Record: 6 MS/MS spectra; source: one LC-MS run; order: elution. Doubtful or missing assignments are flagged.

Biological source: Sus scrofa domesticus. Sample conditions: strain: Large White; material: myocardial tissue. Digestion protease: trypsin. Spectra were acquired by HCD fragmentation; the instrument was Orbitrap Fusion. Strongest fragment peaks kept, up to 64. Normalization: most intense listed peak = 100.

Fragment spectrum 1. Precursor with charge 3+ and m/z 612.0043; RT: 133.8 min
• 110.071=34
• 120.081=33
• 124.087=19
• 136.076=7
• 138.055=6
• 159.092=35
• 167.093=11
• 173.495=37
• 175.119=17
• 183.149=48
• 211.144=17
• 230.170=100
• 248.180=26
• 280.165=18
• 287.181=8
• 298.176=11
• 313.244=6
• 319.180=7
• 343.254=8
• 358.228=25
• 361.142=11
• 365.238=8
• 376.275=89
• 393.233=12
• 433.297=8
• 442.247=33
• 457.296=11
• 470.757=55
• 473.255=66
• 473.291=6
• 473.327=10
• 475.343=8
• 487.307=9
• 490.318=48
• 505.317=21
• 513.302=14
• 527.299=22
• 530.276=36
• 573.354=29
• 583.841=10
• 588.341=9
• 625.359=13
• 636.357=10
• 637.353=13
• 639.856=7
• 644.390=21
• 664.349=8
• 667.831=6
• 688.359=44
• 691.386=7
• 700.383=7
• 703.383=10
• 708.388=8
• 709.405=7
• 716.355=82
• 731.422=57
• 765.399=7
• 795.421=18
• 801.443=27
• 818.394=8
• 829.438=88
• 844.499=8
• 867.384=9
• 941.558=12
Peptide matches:
#1 (+229.16)-QN(+0.98)GWLPISAM(+15.99)NK(+229.16) [0.99]
Modified residues: a TMT 6/10/11-plex tag on the N-terminus, deamidation on N2, oxidation on M10 and a TMT 6/10/11-plex tag on K12; Mass error: +2.7 ppm; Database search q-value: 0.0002
Interpreted peaks:
• 110.071=34 "unassigned"
• 120.081=33 "unassigned"
• 124.087=19 "unassigned"
• 136.076=7 "unassigned"
• 138.055=6 "unassigned"
• 159.092=35 "immonium W"
• 167.093=11 "unassigned"
• 173.495=37 "unassigned"
• 175.119=17 "unassigned"
• 183.149=48 "unassigned"
• 211.144=17 "unassigned"
• 230.170=100 "whole tag"
• 248.180=26 "unassigned"
• 280.165=18 "PIS-H2O internal"
• 287.181=8 "y3-CH4SO²⁺"
• 298.176=11 "PIS internal"
• 313.244=6 "unassigned"
• 319.180=7 "y3²⁺"
• 343.254=8 "unassigned"
• 358.228=25 "b1"
• 361.142=11 "unassigned"
• 365.238=8 "unassigned"
• 376.275=89 "y1"
• 393.233=12 "unassigned"
• 433.297=8 "unassigned"
• 442.247=33 "unassigned"
• 457.296=11 "unassigned"
• 470.757=55 "unassigned"
• 473.255=66 "b2"
• 473.291=6 "y2-NH3"
• 473.327=10 "unassigned"
• 475.343=8 "unassigned"
• 487.307=9 "unassigned"
• 490.318=48 "y2"
• 505.317=21 "unassigned"
• 513.302=14 "unassigned"
• 527.299=22 "unassigned"
• 530.276=36 "b3"
• 573.354=29 "y3-CH4SO"
• 583.841=10 "unassigned"
• 588.341=9 "unassigned"
• 625.359=13 "unassigned"
• 636.357=10 "unassigned"
• 637.353=13 "y3"
• 639.856=7 "unassigned"
• 644.390=21 "y4-CH4SO"
• 664.349=8 "unassigned"
• 667.831=6 "unassigned"
• 688.359=44 "a4"
• 691.386=7 "unassigned"
• 700.383=7 "unassigned"
• 703.383=10 "unassigned"
• 708.388=8 "y4"
• 709.405=7 "unassigned"
• 716.355=82 "b4"
• 731.422=57 "y5-CH4SO"
• 765.399=7 "unassigned"
• 795.421=18 "y5"
• 801.443=27 "a5"
• 818.394=8 "unassigned"
• 829.438=88 "b5"
• 844.499=8 "unassigned"
• 867.384=9 "unassigned"
• 941.558=12 "y7-CH4SO"

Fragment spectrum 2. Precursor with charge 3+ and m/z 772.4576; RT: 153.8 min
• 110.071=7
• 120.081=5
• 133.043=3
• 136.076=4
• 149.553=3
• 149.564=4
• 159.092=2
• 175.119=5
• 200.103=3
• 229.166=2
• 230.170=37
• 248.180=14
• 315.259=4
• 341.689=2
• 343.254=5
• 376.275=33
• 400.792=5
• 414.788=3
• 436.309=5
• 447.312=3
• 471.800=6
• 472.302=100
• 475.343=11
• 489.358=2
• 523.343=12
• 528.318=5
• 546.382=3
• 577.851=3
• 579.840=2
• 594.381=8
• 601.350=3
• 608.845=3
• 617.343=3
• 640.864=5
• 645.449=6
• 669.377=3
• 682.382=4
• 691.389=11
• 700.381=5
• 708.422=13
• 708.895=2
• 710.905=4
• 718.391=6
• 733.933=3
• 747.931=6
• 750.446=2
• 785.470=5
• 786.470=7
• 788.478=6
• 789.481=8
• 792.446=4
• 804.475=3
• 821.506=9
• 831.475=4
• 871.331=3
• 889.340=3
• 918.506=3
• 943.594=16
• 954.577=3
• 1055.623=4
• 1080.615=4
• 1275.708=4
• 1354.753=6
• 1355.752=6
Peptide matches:
#1 (+229.16)-LK(+229.16)GADPE(-18.01)ETILNAFK(+229.16) [0.45]
#2 (+229.16)-LK(+229.16)GADPEE(-18.01)TILNAFK(+229.16) [0.45]
Positional isomers that this scan does not fully resolve.
Interpreted peaks (best match):
• 110.071=7 "unassigned"
• 120.081=5 "immonium F"
• 133.043=3 "unassigned"
• 136.076=4 "unassigned"
• 149.553=3 "unassigned"
• 149.564=4 "unassigned"
• 159.092=2 "unassigned"
• 175.119=5 "unassigned"
• 200.103=3 "unassigned"
• 229.166=2 "unassigned"
• 230.170=37 "whole tag"
• 248.180=14 "unassigned"
• 315.259=4 "a1"
• 341.689=2 "unassigned"
• 343.254=5 "b1"
• 376.275=33 "y1"
• 400.792=5 "unassigned"
• 414.788=3 "b4²⁺"
• 436.309=5 "unassigned"
• 447.312=3 "unassigned"
• 471.800=6 "unassigned"
• 472.302=100 "b5²⁺"
• 475.343=11 "unassigned"
• 489.358=2 "unassigned"
• 523.343=12 "y2"
• 528.318=5 "unassigned"
• 546.382=3 "unassigned"
• 577.851=3 "unassigned"
• 579.840=2 "unassigned"
• 594.381=8 "y3"
• 601.350=3 "K(+229.16)GAD internal"
• 608.845=3 "unassigned"
• 617.343=3 "unassigned"
• 640.864=5 "b8²⁺"
• 645.449=6 "unassigned"
• 669.377=3 "unassigned"
• 682.382=4 "b9-H2O²⁺"
• 691.389=11 "b9²⁺"
• 700.381=5 "unassigned"
• 708.422=13 "y4"
• 708.895=2 "unassigned"
• 710.905=4 "unassigned"
• 718.391=6 "unassigned"
• 733.933=3 "unassigned"
• 747.931=6 "b10²⁺"
• 750.446=2 "unassigned"
• 785.470=5 "unassigned"
• 786.470=7 "unassigned"
• 788.478=6 "unassigned"
• 789.481=8 "unassigned"
• 792.446=4 "unassigned"
• 804.475=3 "b11²⁺"
• 821.506=9 "y5"
• 831.475=4 "unassigned"
• 871.331=3 "unassigned"
• 889.340=3 "unassigned"
• 918.506=3 "unassigned"
• 943.594=16 "b5"
• 954.577=3 "unassigned"
• 1055.623=4 "unassigned"
• 1080.615=4 "unassigned"
• 1275.708=4 "y9"
• 1354.753=6 "y10-H2O"
• 1355.752=6 "y10-H2O+i"

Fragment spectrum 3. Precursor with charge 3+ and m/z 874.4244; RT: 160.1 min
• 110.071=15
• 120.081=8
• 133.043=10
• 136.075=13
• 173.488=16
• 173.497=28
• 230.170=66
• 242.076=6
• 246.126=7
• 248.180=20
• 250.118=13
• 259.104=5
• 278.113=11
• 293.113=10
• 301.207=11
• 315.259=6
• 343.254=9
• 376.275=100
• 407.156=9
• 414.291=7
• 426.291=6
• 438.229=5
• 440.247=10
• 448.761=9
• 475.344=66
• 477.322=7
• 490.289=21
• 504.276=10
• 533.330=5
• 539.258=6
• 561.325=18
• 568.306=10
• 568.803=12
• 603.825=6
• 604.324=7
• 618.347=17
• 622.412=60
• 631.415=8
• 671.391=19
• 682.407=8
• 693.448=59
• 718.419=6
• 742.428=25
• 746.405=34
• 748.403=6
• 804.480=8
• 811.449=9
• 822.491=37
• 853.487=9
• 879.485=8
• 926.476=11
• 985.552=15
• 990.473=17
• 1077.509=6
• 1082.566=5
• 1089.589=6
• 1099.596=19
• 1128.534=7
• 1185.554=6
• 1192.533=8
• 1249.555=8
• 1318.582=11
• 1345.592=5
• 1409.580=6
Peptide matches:
#1 (+229.16)-LM(+15.99)AGQEDSN(+0.98)GC(+57.02)INYEAFVK(+229.16) [0.99]
Modified residues: a TMT 6/10/11-plex tag on the N-terminus, oxidation on M2, deamidation on N9, carbamidomethylation on C11 and a TMT 6/10/11-plex tag on K19; Mass error: -1.6 ppm; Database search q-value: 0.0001
Interpreted peaks:
• 110.071=15 "unassigned"
• 120.081=8 "immonium F"
• 133.043=10 "immonium C(cam)"
• 136.075=13 "immonium Y"
• 173.488=16 "unassigned"
• 173.497=28 "unassigned"
• 230.170=66 "whole tag"
• 242.076=6 "unassigned"
• 246.126=7 "unassigned"
• 248.180=20 "unassigned"
• 250.118=13 "NY-CO internal"
• 259.104=5 "unassigned"
• 278.113=11 "NY internal"
• 293.113=10 "YE internal"
• 301.207=11 "unassigned"
• 315.259=6 "a1"
• 343.254=9 "b1"
• 376.275=100 "y1"
• 407.156=9 "NYE internal"
• 414.291=7 "unassigned"
• 426.291=6 "b2-CH4SO"
• 438.229=5 "unassigned"
• 440.247=10 "unassigned"
• 448.761=9 "unassigned"
• 475.344=66 "y2"
• 477.322=7 "unassigned"
• 490.289=21 "b2"
• 504.276=10 "unassigned"
• 533.330=5 "a3"
• 539.258=6 "unassigned"
• 561.325=18 "b3"
• 568.306=10 "unassigned"
• 568.803=12 "unassigned"
• 603.825=6 "unassigned"
• 604.324=7 "unassigned"
• 618.347=17 "b4"
• 622.412=60 "y3"
• 631.415=8 "unassigned"
• 671.391=19 "unassigned"
• 682.407=8 "b5-CH4SO"
• 693.448=59 "y4"
• 718.419=6 "unassigned"
• 742.428=25 "unassigned"
• 746.405=34 "b5"
• 748.403=6 "unassigned"
• 804.480=8 "y5-H2O"
• 811.449=9 "b6-CH4SO"
• 822.491=37 "y5"
• 853.487=9 "unassigned"
• 879.485=8 "unassigned"
• 926.476=11 "b7-CH4SO"
• 985.552=15 "y6"
• 990.473=17 "b7"
• 1077.509=6 "b8"
• 1082.566=5 "y7-NH3"
• 1089.589=6 "unassigned"
• 1099.596=19 "y7"
• 1128.534=7 "b9-CH4SO"
• 1185.554=6 "b10-CH4SO"
• 1192.533=8 "b9"
• 1249.555=8 "b10"
• 1318.582=11 "unassigned"
• 1345.592=5 "b11-CH4SO"
• 1409.580=6 "b11"

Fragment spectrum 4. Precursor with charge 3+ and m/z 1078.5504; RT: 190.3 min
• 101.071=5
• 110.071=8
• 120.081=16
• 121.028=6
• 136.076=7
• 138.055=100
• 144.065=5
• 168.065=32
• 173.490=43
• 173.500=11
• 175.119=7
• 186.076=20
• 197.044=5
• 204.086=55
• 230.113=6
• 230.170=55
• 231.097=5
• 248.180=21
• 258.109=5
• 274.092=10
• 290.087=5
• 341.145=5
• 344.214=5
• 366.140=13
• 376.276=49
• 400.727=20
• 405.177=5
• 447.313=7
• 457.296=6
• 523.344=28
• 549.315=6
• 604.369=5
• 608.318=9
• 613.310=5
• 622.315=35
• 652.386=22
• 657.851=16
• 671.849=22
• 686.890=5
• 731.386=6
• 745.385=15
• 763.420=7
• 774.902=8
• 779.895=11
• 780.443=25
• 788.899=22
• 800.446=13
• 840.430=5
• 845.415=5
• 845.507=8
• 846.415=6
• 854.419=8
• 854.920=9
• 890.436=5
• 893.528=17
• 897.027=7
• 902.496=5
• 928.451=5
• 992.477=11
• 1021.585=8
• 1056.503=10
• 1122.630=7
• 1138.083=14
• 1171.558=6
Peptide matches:
#1 (+229.16)-K(+100.02)RADGANSNVFSMFEQTQIQEFK(+229.16) [0.80]
Interpreted peaks:
• 101.071=5 "immonium Q"
• 110.071=8 "unassigned"
• 120.081=16 "immonium F"
• 121.028=6 "unassigned"
• 136.076=7 "unassigned"
• 138.055=100 "unassigned"
• 144.065=5 "unassigned"
• 168.065=32 "unassigned"
• 173.490=43 "unassigned"
• 173.500=11 "unassigned"
• 175.119=7 "unassigned"
• 186.076=20 "unassigned"
• 197.044=5 "unassigned"
• 204.086=55 "unassigned"
• 230.113=6 "unassigned"
• 230.170=55 "whole tag"
• 231.097=5 "unassigned"
• 248.180=21 "unassigned"
• 258.109=5 "unassigned"
• 274.092=10 "unassigned"
• 290.087=5 "unassigned"
• 341.145=5 "unassigned"
• 344.214=5 "unassigned"
• 366.140=13 "unassigned"
• 376.276=49 "y1"
• 400.727=20 "b4²⁺"
• 405.177=5 "FEQ internal"
• 447.313=7 "unassigned"
• 457.296=6 "unassigned"
• 523.344=28 "y2"
• 549.315=6 "unassigned"
• 604.369=5 "unassigned"
• 608.318=9 "unassigned"
• 613.310=5 "b9-H2O²⁺"
• 622.315=35 "b9²⁺"
• 652.386=22 "y3"
• 657.851=16 "unassigned"
• 671.849=22 "b10²⁺"
• 686.890=5 "unassigned"
• 731.386=6 "unassigned"
• 745.385=15 "b11²⁺"
• 763.420=7 "y4-NH3"
• 774.902=8 "unassigned"
• 779.895=11 "b12-H2O²⁺"
• 780.443=25 "y4"
• 788.899=22 "b12²⁺"
• 800.446=13 "b4"
• 840.430=5 "unassigned"
• 845.415=5 "b13-H2O²⁺"
• 845.507=8 "unassigned"
• 846.415=6 "unassigned"
• 854.419=8 "b13²⁺"
• 854.920=9 "b13²⁺+i"
• 890.436=5 "unassigned"
• 893.528=17 "y5"
• 897.027=7 "unassigned"
• 902.496=5 "unassigned"
• 928.451=5 "unassigned"
• 992.477=11 "b15²⁺"
• 1021.585=8 "y6"
• 1056.503=10 "b16²⁺"
• 1122.630=7 "y7"
• 1138.083=14 "unassigned"
• 1171.558=6 "unassigned"

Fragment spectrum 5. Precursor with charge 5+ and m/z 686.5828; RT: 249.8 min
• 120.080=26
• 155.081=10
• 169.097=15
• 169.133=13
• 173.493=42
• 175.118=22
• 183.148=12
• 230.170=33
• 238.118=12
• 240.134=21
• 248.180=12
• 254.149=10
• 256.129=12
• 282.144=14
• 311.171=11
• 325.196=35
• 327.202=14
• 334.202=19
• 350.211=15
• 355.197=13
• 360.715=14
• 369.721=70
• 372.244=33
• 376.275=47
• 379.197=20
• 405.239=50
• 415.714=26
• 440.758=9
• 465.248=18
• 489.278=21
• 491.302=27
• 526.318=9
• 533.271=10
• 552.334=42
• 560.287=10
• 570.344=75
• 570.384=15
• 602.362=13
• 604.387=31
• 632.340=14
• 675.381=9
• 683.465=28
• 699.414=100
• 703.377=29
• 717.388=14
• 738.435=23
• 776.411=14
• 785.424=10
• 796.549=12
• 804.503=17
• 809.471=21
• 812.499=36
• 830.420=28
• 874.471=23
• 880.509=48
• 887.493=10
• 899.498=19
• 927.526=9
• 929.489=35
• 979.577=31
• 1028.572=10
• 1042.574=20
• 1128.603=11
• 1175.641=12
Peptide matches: unidentified

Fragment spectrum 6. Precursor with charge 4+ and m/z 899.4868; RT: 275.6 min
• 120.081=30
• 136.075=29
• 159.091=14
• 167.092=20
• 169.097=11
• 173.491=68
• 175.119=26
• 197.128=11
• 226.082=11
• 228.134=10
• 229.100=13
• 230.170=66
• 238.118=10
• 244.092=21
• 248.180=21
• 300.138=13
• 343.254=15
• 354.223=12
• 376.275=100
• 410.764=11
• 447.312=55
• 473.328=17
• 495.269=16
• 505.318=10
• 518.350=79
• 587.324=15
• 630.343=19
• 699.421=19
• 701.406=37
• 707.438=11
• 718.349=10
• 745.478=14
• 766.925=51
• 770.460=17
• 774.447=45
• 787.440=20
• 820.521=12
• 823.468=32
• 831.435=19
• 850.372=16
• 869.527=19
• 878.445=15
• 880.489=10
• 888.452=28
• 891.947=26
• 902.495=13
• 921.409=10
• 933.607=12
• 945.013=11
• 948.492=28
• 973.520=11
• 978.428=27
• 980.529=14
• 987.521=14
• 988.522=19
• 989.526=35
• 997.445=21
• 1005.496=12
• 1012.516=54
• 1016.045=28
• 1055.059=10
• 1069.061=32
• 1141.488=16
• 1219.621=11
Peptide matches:
#1 (+229.16)-LEDSLWTGLTDQH(+57.02)IQIPMAITAENLAAK(+229.16) [0.40]
Interpreted peaks:
• 120.081=30 "unassigned"
• 136.075=29 "unassigned"
• 159.091=14 "immonium W"
• 167.092=20 "unassigned"
• 169.097=11 "unassigned"
• 173.491=68 "unassigned"
• 175.119=26 "unassigned"
• 197.128=11 "unassigned"
• 226.082=11 "unassigned"
• 228.134=10 "unassigned"
• 229.100=13 "unassigned"
• 230.170=66 "whole tag"
• 238.118=10 "unassigned"
• 244.092=21 "unassigned"
• 248.180=21 "unassigned"
• 300.138=13 "PMA internal"
• 343.254=15 "b1"
• 354.223=12 "unassigned"
• 376.275=100 "y1"
• 410.764=11 "unassigned"
• 447.312=55 "y2"
• 473.328=17 "unassigned"
• 495.269=16 "unassigned"
• 505.318=10 "unassigned"
• 518.350=79 "y3"
• 587.324=15 "b3"
• 630.343=19 "unassigned"
• 699.421=19 "unassigned"
• 701.406=37 "unassigned"
• 707.438=11 "unassigned"
• 718.349=10 "unassigned"
• 745.478=14 "y5"
• 766.925=51 "unassigned"
• 770.460=17 "unassigned"
• 774.447=45 "unassigned"
• 787.440=20 "b5"
• 820.521=12 "unassigned"
• 823.468=32 "unassigned"
• 831.435=19 "unassigned"
• 850.372=16 "unassigned"
• 869.527=19 "unassigned"
• 878.445=15 "unassigned"
• 880.489=10 "unassigned"
• 888.452=28 "unassigned"
• 891.947=26 "b13²⁺"
• 902.495=13 "unassigned"
• 921.409=10 "unassigned"
• 933.607=12 "unassigned"
• 945.013=11 "unassigned"
• 948.492=28 "b14²⁺"
• 973.520=11 "b6"
• 978.428=27 "unassigned"
• 980.529=14 "unassigned"
• 987.521=14 "unassigned"
• 988.522=19 "unassigned"
• 989.526=35 "unassigned"
• 997.445=21 "unassigned"
• 1005.496=12 "unassigned"
• 1012.516=54 "b15²⁺"
• 1016.045=28 "unassigned"
• 1055.059=10 "unassigned"
• 1069.061=32 "b16²⁺"
• 1141.488=16 "unassigned"
• 1219.621=11 "unassigned"